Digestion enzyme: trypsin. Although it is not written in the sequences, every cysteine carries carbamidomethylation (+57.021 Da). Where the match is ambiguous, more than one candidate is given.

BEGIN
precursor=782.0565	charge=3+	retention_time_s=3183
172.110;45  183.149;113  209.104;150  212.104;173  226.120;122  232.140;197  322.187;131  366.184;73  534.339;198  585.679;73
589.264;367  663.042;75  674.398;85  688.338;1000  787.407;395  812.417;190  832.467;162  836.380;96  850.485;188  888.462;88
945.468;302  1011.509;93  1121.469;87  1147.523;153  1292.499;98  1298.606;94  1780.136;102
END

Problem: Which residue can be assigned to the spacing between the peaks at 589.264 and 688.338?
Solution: With a residue mass of 99.068, valine (V) matches the gap of 99.074.

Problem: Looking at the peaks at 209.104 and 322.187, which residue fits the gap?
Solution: The spacing of 113.083 matches leucine or isoleucine (L/I), whose residue mass is 113.084.

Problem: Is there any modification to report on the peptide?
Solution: No, there is none to report.

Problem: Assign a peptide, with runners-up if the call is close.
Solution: AHLVLSAASFAESDGTVVNNEGR [high, 99%]

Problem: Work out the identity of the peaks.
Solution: b2 (209.104) | y2 (232.140) | b3 (322.187) | b5 (534.339) | y5 (589.264) | b7-18 (674.398) | y6 (688.338) | y7 (787.407) | b9-18 (832.467) | b9 (850.485) | y8 (888.462) | y9 (945.468) | y11 (1147.523)

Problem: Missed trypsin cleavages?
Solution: None.

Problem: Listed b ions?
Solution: b2, b3, b5 and b9.